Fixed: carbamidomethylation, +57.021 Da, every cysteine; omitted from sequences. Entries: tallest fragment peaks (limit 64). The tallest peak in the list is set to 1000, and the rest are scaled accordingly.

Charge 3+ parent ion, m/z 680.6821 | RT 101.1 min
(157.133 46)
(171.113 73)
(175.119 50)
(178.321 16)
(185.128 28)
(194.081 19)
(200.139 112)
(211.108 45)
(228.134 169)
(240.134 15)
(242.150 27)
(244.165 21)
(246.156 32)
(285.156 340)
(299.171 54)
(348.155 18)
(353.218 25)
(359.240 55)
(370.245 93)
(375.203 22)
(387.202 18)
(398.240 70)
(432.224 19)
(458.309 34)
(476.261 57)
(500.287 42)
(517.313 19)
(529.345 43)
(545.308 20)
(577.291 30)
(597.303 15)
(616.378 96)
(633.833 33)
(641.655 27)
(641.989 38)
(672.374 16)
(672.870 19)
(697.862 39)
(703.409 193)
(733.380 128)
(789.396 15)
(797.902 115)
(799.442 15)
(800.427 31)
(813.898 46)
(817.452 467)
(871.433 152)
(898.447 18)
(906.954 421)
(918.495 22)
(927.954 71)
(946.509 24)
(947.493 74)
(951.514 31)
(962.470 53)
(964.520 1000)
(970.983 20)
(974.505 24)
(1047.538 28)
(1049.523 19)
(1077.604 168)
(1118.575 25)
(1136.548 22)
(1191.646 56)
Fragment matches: y1 at 175.119, y8 at 951.514, y8++ at 476.261, y10++ at 577.291, y11++ at 633.833, y12++ at 697.862, y13++ at 733.380, y14++ at 797.902, y15++ at 871.433, y16++ at 906.954, y17++ at 970.983, b2 at 228.134, b3 at 299.171, y9-NH3 at 1049.523, y10-NH3 at 1136.548, y14-NH3++ at 789.396, y16-NH3++ at 898.447, y17-NH3++ at 962.470, b2-NH3 at 211.108, a2 at 200.139, internal AFE at 348.155
Sequences that fit:
1) VQAFEAQLSDYFGGRPVR, probability 99%
Modified residues: none
Monoisotopic mass: 2039.0225 Da
Precursor error: +1.0 ppm
Explained intensity: 31%
Backbone bonds with an ion: 10 of 17
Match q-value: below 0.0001
Likely interfering peptide: GLNIFNSSAVLAR/2 at m/z 681.38, with b2 at 171.113, y2 at 246.156, b3 at 285.156, y3 at 359.240, b4 at 398.240, y4 at 458.309, y5 at 529.345, b5 at 545.308, y6 at 616.378, y7 at 703.409, y8 at 817.452, y9 at 964.520, y10 at 1077.604, y11 at 1191.646

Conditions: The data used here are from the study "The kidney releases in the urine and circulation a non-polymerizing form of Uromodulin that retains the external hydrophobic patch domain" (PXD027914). Recorded for this sample: organism: Homo sapiens; method: Orbitrap Fusion Lumos, trypsin digest, EThcD. Proteolysis was carried out with trypsin. Note that fragmentation was by HCD.